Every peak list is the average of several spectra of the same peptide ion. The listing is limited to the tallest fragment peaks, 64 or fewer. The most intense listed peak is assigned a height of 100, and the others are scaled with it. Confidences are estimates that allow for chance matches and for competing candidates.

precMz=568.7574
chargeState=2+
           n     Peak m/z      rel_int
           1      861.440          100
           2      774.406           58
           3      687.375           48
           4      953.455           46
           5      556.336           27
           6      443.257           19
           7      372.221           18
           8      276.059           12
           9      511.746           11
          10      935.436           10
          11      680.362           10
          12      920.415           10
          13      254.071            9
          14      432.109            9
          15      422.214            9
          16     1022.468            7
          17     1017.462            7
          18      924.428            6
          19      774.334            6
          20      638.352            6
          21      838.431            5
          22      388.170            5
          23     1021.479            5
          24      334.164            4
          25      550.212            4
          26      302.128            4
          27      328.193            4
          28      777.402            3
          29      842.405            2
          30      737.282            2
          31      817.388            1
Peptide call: DC[+57.0215]SSMLAGPAK
Probability: 0.99
Monoisotopic mass: 1135.5002 Da
Backbone bonds with an ion: 7 of 10
Stretches of unproven order: G8-K11
Fragment matches:
372.221,y4
443.257,y5
556.336,y6
687.375,y7
774.406,y8
861.440,y9
1021.479,y10
276.059,b2
422.214,y9-H2O^2
432.109,b4-H2O

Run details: The sample originates from Zea mays. The fragmentation method was CID.